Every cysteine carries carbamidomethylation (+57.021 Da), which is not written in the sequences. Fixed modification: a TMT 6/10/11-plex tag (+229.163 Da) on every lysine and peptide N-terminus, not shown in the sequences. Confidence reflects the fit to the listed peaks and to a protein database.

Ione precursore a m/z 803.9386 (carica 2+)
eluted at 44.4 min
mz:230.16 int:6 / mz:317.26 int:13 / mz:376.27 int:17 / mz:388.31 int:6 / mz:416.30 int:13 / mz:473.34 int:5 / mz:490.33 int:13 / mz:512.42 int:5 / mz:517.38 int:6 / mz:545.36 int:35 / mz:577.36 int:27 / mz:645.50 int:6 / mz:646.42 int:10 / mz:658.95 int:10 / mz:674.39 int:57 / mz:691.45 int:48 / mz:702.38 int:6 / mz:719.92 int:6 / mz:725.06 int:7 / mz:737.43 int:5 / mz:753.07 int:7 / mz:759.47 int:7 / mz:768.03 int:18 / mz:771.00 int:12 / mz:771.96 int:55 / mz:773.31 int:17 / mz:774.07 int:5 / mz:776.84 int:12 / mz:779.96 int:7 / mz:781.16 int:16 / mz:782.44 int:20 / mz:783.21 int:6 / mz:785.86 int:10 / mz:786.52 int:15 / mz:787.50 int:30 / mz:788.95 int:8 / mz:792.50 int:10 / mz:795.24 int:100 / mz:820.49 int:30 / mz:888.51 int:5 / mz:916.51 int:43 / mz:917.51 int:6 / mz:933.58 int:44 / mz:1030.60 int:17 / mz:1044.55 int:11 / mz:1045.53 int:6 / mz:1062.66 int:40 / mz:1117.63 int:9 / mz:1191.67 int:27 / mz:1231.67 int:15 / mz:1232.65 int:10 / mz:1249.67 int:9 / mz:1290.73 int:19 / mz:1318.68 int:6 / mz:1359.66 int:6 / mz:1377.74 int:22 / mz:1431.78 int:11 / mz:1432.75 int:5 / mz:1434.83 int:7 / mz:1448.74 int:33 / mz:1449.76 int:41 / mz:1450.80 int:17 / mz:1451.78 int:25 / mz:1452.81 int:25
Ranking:
* SVEELENSNK (confidence 99%)
Modified residues: only the fixed ones; Chemical formula: C62[13C]8H117N15[15N]2O25; Error: +0.7 ppm; Explained intensity: 58%; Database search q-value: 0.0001; From protein: CASP8-associated protein 2 (CASP8AP2, Q9UKL3); Residues: 1594-1603; Taxon: Homo sapiens; Precursor neutral mass: 1605.863 Da
Ions assigned:
mz,ion
317.26,b1
376.27,y1
388.31,a2
416.30,b2
473.34,y2-NH3
490.33,y2
517.38,a3
545.36,b3
577.36,y3
646.42,a4
674.39,b4
691.45,y4
759.47,a5
787.50,b5
795.24,precursor-H2O^2
820.49,y5
888.51,a6
916.51,b6
917.51,b6 M+1
933.58,y6
1030.60,b7
1044.55,y7-H2O
1062.66,y7
1117.63,b8
1191.67,y8
1231.67,b9
1232.65,b9 M+1
1290.73,y9

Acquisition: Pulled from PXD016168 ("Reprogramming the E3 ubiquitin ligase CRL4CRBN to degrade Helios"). Origin (species): Homo sapiens. The sample: run type: fraction series; strain: Jurkat; material: cells; health: T-cell acute lymphoblastic leukemia cell line; time: 4 hours; tmt channels: vehicle (DMSO) x3, ALV1 1 µM, ALV2 1 µM; fraction: 8. Digestion protease: trypsin. Peptides were fragmented with CID and the spectra were recorded on Orbitrap Fusion Lumos. Fragment masses are of low resolution, good to about 0.5 m/z.